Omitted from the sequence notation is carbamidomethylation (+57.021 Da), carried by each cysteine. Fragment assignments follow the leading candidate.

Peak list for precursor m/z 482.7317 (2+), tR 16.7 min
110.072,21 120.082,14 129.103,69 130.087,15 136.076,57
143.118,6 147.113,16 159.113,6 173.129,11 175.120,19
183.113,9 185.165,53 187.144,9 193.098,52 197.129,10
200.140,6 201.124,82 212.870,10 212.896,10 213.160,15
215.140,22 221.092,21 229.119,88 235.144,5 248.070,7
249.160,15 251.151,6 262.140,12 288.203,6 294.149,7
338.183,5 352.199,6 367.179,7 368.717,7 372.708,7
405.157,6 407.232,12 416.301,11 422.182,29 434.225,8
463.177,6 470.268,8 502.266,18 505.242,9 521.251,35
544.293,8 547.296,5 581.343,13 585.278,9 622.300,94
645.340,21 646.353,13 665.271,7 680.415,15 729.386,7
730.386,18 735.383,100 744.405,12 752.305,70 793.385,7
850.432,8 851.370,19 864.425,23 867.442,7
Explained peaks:
147.11	y1 +K
262.14	y2 +D
505.24	y4 +GW
665.27	y5 +C
752.31	y6 +S
851.37	y7 +V
213.16	b2 +IV
129.10	y1-H2O
130.09	y1-NH3
185.17	a2
Best match: IVSCGWDK 0.99
PTMs: only the fixed ones
Elemental formula: C42H65N11O13S
Backbone bonds with an ion: 6 of 7
Taxon: Danio rerio
Measured neutral mass: 963.449 Da
Specificity: one end was not made by the enzyme
Order not shown by the fragments: G5-W6

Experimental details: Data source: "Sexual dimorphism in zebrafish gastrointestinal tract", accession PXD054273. Taxonomy: Danio rerio. Sample conditions: material: gastrointestinal tract. Protein digestion was performed with trypsin. Run on Q Exactive HF, fragmented with HCD.